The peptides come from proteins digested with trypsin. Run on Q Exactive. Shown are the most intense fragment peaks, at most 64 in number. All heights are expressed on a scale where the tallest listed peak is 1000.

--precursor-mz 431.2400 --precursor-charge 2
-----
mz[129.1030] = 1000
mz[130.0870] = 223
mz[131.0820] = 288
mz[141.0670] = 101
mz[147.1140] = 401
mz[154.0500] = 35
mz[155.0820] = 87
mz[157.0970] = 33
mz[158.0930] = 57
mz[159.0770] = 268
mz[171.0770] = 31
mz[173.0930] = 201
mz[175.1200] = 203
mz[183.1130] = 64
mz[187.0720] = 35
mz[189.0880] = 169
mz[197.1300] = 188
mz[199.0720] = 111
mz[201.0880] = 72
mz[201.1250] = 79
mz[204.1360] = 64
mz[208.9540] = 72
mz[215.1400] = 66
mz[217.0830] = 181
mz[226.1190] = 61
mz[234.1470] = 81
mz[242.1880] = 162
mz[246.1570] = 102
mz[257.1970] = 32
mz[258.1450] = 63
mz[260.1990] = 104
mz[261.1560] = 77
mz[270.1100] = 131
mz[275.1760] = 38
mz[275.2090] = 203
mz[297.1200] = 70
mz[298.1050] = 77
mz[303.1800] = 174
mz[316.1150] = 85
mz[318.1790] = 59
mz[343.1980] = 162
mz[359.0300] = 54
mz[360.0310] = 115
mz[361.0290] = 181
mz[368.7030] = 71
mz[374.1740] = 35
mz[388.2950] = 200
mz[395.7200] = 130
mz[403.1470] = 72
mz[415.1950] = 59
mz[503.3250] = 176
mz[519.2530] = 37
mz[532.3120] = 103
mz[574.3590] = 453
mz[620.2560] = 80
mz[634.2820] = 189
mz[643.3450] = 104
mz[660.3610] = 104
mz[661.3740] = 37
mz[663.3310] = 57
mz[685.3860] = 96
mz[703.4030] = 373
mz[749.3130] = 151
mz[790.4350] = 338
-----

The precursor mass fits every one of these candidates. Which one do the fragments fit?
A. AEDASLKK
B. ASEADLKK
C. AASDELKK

Answer B: ASEADLKK.

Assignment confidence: 99%
Matched peaks:
147.11 y1
275.21 y2
388.30 y3
503.33 y4
574.36 y5
703.40 y6
790.44 y7
395.72 y7^2
159.08 b2
129.10 y1-18
130.09 y1-17
257.20 y2-18
685.39 y6-18
343.20 y6-18^2
141.07 b2-18
270.11 b3-18
131.08 a2
298.11 internal-EAD-18
316.12 internal-EAD
403.15 internal-SEAD